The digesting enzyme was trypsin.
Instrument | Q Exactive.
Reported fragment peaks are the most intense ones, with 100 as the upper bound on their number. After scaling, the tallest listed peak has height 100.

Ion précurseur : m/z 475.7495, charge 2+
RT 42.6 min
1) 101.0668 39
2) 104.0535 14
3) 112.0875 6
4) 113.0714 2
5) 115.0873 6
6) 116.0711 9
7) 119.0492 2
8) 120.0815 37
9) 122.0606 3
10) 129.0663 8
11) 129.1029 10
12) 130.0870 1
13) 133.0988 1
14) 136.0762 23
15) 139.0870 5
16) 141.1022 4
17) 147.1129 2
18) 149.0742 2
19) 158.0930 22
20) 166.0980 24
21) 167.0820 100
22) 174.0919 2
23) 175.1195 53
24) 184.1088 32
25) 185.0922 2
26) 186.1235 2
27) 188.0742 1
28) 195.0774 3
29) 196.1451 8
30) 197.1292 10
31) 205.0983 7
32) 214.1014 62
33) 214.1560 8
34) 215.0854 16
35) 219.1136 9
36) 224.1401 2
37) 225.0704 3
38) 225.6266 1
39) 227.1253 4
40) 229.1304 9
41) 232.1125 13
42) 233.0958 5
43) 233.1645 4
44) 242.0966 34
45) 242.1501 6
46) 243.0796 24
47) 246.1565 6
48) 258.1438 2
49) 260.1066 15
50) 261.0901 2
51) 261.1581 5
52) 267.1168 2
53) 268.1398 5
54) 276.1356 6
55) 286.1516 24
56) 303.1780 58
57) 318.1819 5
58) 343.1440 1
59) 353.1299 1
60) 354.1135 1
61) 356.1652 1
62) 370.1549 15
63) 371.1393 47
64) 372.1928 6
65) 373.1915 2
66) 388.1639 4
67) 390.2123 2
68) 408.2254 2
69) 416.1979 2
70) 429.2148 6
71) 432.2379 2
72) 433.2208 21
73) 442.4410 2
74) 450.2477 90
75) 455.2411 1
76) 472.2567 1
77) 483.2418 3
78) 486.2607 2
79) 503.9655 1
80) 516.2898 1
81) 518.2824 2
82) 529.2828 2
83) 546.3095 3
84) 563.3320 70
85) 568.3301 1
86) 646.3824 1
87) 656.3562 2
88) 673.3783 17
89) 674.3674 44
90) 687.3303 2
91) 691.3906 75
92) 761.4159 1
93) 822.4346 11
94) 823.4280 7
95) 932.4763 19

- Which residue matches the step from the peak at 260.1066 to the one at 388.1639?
  A difference of 128.0573 is observed; it matches glutamine (Q), residue mass 128.0586.

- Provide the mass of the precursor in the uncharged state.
  Multiplying (m/z − 1.00728) by 2 gives a neutral mass of 949.484 Da.

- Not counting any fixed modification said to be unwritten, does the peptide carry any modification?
  None to report.

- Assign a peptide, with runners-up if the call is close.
  QMQLFGAR
Conf.: almost certain, 99%
Could also be: none in contention

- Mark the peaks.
  * 104.0535 = imm. M
* 112.0875 = imm. R-NH3
* 120.0815 = imm. F
* 129.0663 = int. GA
* 158.0930 = y1-NH3
* 175.1195 = y1
* 205.0983 = int. FG
* 214.1560 = int. QL-CO
* 225.6266 = y4 2+
* 229.1304 = y2-NH3
* 232.1125 = a2
* 233.1645 = int. LF-CO
* 242.0966 = b2-H2O
* 242.1501 = int. QL
* 243.0796 = b2-NH3
* 246.1565 = y2
* 260.1066 = b2
* 261.1581 = int. LF
* 276.1356 = int. FGA
* 286.1516 = y3-NH3
* 303.1780 = y3
* 318.1819 = int. LFG
* 370.1549 = b3-H2O
* 371.1393 = b3-NH3
* 373.1915 = int. MQL
* 388.1639 = b3
* 432.2379 = y4-H2O
* 433.2208 = y4-NH3
* 450.2477 = y4
* 483.2418 = b4-H2O
* 546.3095 = y5-NH3
* 563.3320 = y5
* 674.3674 = y6-NH3
* 687.3303 = b6-H2O
* 691.3906 = y6
* 822.4346 = y7

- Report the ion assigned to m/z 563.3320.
  m/z 563.3320 is assigned as y5, that is, the last 5 residues (LFGAR), charge 1+.